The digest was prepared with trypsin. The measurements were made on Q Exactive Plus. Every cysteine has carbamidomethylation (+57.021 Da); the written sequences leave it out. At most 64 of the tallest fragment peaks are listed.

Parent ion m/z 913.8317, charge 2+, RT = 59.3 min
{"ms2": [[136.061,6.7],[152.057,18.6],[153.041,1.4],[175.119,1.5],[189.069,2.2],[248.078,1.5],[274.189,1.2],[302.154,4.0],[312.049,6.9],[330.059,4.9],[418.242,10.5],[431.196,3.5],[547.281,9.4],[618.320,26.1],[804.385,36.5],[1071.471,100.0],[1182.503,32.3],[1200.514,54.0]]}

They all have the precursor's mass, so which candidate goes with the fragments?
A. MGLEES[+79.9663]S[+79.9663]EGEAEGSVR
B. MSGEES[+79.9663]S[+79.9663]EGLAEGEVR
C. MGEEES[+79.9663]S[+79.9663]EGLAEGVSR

The answer is MGLEES[+79.9663]S[+79.9663]EGEAEGSVR, option A. Compare the matched b and y ions: 9 for A, 2 for B and 5 for C.

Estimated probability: 0.99
Assigned peaks:
ion	m/z
y1	175.12
b2	189.07
y2	274.19
b3	302.15
y4	418.24
b4	431.20
y5	547.28
y6	618.32
y8	804.39